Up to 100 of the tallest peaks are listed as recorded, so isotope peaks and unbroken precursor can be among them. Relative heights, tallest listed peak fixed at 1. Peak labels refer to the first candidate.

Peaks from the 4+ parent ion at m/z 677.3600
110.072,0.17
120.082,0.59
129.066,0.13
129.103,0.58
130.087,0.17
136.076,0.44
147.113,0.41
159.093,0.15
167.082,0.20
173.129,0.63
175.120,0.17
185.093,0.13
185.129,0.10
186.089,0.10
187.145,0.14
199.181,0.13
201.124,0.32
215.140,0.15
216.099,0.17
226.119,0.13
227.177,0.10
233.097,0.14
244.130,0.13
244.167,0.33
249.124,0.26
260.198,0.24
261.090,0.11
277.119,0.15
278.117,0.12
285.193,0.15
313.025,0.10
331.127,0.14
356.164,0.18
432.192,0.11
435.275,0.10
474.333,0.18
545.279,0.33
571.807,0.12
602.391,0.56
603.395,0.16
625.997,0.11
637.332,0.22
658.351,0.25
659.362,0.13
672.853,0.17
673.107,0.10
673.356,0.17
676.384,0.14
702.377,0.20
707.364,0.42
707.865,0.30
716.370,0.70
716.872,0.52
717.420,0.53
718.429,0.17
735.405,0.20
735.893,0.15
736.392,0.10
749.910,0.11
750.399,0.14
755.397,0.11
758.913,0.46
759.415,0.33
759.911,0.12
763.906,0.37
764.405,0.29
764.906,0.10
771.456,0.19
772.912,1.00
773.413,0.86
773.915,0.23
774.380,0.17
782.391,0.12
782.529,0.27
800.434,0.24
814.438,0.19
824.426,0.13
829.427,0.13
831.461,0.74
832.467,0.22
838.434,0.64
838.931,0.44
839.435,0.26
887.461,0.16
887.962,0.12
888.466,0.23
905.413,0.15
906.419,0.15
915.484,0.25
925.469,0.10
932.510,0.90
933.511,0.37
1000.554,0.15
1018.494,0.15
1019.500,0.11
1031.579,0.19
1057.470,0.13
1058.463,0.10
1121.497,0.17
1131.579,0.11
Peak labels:
  147.113 y1+ +K
  260.198 y2+ +L
  187.145 y3++ +I
  474.333 y4+ +T
  602.391 y6+ +GA
  717.420 y7+ +D
  831.461 y8+ +N
  932.510 y9+ +T
  1031.579 y10+ +V
  432.192 b4+
  545.279 b5+ +I
  637.332 b12++
  672.853 b13++ +A
  716.370 b14++ +S
  772.912 b15++ +L
  838.434 b16++ +M
  625.997 b18+++ +VT
  129.103 y1-H2O+
  130.087 y1-NH3+
  814.438 y8-NH3+
  915.484 y9-NH3+
  707.364 b14-H2O++
  763.906 b15-H2O++
  829.427 b16-H2O++
  673.107 parent-NH3++++
  129.066 int GA
  173.129 int LS-CO
  199.181 int IL-CO
  201.124 int LS
  215.140 int TI
  216.099 int TN
  227.177 int IL
  244.130 int DK
  331.127 int TND
  603.395 y6+ isotope
  673.356 parent-NH3++++ isotope
  707.865 b14-H2O++ isotope
  716.872 b14++ isotope
  718.429 y7+ isotope
  764.405 b15-H2O++ isotope
  764.906 b15-H2O++ 2nd isotope
  773.413 b15++ isotope
  773.915 b15++ 2nd isotope
  832.467 y8+ isotope
  838.931 b16++ isotope
  839.435 b16++ 2nd isotope
  933.511 y9+ isotope
Match: GMDKILLSSGRDASLMVTNDGATILK
Certainty: 99%
Modified residues: none | Molecular formula: C114H200N32O39S2 | Mass error: +0.6 ppm | Bonds covered: 15 of 25 | Protein match: T-complex protein 1 subunit beta (CCT2, P78371) | Organism: Homo sapiens | Neutral mass: 2705.411 Da | Order taken from the database: G1-K4, L6-D12, G21-A22

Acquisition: The sample was sourced from Homo sapiens. Proteins were proteolysed with trypsin. Fragmentation technique: HCD.